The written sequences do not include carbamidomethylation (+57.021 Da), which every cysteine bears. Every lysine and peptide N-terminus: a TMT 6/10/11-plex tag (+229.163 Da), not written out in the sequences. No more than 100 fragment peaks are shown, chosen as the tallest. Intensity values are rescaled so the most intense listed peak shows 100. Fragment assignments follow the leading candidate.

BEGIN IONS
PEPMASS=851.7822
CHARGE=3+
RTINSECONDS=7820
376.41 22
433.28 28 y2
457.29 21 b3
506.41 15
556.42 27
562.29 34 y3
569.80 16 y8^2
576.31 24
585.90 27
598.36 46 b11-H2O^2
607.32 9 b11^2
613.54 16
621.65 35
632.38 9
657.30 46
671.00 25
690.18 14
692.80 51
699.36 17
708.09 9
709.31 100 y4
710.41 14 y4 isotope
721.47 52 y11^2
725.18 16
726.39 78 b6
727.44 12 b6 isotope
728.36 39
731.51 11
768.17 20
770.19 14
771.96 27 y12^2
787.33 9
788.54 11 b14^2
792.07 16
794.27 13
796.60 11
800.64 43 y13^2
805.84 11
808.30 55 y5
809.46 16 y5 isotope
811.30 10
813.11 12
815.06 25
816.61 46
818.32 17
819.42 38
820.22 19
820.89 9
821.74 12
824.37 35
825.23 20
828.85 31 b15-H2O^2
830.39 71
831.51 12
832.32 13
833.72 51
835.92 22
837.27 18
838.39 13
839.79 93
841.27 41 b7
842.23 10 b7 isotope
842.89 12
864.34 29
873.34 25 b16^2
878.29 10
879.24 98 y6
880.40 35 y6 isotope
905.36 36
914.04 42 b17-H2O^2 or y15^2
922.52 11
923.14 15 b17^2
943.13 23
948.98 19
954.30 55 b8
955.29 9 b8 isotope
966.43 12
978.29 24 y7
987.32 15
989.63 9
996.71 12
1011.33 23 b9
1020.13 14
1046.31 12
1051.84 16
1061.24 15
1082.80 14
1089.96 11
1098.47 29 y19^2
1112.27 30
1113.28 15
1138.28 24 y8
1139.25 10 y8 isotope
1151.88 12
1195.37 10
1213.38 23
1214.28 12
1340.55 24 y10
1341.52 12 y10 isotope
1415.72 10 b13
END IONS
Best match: GAVVGIDLGTTN(deam)SCVAVM(ox)EGK, 0.95
Modifications: deamidation on N12 and oxidation on M18 | Chemical formula: C102[13C]8H187N25[15N]2O37S2 | Theoretical neutral mass: 2552.3232 Da | Precursor error: +0.6 ppm | Matched intensity: 44% | Backbone bonds with an ion: 15 of 20 | Taxon: Homo sapiens | Residues the ladder does not order: G1-A2, V4-I6, N12-S13, G20-K21

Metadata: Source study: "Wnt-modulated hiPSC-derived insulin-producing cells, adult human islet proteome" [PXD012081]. Taxon: Homo sapiens. The sample: run type: fraction series; material: hiPSC-derived pancreatic endocrine cells and adult pancreatic islets (mixed in TMT pool); extract: basic pH reversed-phase peptide fraction. Digestion: trypsin. The instrument was Orbitrap Fusion, and the fragmentation method was CID. Expect fragment mass errors of up to 0.5 m/z.